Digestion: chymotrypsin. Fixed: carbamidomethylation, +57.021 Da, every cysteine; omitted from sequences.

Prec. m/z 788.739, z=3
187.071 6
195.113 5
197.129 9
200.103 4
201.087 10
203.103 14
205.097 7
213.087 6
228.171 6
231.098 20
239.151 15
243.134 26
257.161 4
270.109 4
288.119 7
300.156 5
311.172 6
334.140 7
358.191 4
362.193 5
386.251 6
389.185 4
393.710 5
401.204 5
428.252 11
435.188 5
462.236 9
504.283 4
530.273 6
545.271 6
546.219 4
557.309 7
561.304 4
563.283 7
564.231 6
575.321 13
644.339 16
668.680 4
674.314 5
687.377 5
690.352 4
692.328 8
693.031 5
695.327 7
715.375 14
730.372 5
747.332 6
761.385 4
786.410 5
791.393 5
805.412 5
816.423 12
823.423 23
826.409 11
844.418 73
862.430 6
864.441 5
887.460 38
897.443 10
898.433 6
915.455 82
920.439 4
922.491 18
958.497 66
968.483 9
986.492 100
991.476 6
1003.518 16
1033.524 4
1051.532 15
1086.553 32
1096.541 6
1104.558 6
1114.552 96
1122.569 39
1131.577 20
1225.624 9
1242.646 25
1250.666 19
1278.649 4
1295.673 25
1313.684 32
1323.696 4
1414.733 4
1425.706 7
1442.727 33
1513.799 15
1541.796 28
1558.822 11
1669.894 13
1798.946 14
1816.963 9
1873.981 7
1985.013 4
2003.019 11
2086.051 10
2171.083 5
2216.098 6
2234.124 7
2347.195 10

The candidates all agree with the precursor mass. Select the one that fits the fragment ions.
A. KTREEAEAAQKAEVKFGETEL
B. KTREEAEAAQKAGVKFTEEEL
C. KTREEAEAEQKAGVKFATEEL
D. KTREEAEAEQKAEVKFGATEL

A, which is KTREEAEAAQKAEVKFGETEL.

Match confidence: very high, 99%
Fragment ions:
187.071,int GE
200.103,int AQ
201.087,int EA
203.103,int ET-CO
205.097,int FG
213.087,int ET-H2O
228.171,int VK
231.098,int ET
243.134,y2-H2O
257.161,int QK
270.109,int GET-H2O
288.119,int GET
300.156,int AEV
334.140,int FGE
358.191,b6^2+
362.193,y3
386.251,b3
428.252,int KAEV
435.188,int FGET
462.236,int KFGE
504.283,int EVKF
644.339,b5
687.377,a6
695.327,y6
715.375,b6
805.412,y7-H2O
816.423,y15-H2O^2+
823.423,y7
826.409,b7-H2O
844.418,b7
887.460,a8
897.443,b8-H2O
898.433,b8-NH3
915.455,b8
922.491,y8
958.497,a9
968.483,b9-H2O
986.492,b9
1033.524,y9-H2O
1051.532,y9
1086.553,a10
1096.541,b10-H2O
1104.558,y10-H2O
1114.552,b10
1122.569,y10
1225.624,b11-NH3
1242.646,b11
1250.666,y11
1295.673,b12-H2O
1313.684,b12
1414.733,a13
1425.706,b13-NH3
1442.727,b13
1513.799,a14
1541.796,b14
1669.894,b15
1798.946,b16-H2O
1816.963,b16
1873.981,b17
1985.013,b18-H2O
2003.019,b18
2086.051,b19-H2O
2216.098,b20-NH3